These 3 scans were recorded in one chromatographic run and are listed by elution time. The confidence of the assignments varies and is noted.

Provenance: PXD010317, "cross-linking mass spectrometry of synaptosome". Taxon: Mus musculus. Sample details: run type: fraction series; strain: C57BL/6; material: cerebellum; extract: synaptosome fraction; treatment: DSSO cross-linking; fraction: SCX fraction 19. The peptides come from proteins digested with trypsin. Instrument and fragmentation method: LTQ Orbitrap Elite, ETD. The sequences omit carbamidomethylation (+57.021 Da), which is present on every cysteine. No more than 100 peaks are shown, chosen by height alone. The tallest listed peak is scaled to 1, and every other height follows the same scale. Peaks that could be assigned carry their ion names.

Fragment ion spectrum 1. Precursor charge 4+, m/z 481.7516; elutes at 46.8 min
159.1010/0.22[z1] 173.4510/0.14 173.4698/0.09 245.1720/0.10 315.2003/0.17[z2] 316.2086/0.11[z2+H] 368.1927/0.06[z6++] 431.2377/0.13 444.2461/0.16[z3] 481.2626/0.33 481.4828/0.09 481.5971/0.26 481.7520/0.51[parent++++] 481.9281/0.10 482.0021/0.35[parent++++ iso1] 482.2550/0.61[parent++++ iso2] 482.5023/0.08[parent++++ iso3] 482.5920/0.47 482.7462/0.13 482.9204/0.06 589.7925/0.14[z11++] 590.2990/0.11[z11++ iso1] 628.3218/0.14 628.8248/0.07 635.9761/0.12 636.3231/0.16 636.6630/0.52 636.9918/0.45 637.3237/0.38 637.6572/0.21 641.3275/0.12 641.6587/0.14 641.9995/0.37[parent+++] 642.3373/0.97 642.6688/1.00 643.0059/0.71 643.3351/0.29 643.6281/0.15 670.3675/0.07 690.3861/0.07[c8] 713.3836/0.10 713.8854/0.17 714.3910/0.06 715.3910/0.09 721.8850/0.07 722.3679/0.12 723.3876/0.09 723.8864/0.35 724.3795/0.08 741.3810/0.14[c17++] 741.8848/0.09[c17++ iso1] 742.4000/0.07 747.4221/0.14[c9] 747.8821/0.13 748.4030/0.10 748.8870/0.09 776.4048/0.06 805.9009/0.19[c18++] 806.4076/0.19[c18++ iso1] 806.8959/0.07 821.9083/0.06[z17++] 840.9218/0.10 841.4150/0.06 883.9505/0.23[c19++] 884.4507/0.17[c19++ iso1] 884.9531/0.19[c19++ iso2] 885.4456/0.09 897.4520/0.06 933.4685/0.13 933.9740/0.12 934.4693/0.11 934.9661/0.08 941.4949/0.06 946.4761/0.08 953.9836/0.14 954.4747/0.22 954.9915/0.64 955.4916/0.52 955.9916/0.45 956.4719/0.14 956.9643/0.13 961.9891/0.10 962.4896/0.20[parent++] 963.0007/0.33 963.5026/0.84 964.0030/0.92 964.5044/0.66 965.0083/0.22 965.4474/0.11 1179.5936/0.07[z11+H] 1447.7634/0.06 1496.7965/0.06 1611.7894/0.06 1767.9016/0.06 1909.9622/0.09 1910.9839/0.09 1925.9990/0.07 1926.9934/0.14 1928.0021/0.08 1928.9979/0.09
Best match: APPAPPAAGEVTGGHPGERR
P(correct): 0.99

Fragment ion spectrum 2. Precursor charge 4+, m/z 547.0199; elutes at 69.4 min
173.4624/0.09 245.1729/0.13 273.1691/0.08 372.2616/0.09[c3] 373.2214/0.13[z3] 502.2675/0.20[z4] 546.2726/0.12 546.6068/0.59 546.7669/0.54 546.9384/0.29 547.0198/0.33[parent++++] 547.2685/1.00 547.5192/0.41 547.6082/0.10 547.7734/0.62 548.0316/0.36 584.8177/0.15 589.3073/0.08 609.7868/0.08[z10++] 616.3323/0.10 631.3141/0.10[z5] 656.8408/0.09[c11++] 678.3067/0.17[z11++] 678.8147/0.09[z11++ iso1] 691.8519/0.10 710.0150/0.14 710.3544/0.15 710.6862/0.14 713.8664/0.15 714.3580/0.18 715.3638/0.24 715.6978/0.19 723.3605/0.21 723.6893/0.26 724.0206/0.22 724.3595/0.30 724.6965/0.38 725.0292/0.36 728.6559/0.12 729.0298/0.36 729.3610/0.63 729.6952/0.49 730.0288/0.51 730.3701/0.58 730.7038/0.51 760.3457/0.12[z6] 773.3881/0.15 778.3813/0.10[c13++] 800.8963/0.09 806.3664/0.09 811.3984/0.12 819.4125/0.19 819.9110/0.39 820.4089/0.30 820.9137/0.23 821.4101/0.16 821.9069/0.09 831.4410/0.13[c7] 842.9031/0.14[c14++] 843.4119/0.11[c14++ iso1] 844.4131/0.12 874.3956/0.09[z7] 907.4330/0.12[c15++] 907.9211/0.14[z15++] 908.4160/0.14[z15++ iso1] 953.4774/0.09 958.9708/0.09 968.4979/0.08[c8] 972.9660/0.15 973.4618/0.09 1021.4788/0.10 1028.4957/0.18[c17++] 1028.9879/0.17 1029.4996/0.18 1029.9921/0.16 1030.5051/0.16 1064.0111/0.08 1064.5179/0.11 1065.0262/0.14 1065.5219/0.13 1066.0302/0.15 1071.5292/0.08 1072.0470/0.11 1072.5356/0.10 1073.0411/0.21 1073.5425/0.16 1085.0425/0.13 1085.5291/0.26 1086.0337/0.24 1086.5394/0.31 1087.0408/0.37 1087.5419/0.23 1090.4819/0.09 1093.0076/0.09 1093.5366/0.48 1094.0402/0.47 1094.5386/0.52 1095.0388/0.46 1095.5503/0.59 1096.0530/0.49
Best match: LQLLCGEHKSENEEELEK
P(correct): 0.99

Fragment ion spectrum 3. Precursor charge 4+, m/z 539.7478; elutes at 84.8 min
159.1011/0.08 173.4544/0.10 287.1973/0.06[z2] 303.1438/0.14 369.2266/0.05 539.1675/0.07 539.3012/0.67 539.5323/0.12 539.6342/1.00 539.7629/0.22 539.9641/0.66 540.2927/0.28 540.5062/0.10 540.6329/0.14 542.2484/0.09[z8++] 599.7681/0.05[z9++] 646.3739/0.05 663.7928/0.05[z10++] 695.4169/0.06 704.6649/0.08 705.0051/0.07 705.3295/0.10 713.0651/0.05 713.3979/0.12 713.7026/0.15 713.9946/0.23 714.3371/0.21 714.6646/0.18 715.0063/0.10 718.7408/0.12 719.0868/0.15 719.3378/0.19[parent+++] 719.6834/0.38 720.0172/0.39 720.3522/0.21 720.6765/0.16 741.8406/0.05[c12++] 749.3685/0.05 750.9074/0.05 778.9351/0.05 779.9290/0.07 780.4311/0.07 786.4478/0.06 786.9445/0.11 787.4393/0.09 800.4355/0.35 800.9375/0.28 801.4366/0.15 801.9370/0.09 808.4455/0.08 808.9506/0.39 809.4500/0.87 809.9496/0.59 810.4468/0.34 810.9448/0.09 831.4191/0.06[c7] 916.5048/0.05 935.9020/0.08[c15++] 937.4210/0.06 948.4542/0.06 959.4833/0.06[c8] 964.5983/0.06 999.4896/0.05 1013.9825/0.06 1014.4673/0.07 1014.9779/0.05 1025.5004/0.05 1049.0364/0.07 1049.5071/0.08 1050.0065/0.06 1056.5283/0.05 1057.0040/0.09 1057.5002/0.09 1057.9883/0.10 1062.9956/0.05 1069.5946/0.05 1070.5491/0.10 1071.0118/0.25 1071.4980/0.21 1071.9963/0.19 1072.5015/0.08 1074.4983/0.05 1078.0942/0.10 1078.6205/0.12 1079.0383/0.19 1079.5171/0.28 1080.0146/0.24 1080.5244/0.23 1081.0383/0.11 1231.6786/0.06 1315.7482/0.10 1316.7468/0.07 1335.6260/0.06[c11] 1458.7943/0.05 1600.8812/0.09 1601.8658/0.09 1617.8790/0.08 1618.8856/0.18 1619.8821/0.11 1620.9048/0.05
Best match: NMSPDLRQDFNM[+15.9949]MEQRK
P(correct): 0.45
Other contenders: NMSPDLRQDFNMM[+15.9949]EQRK 0.40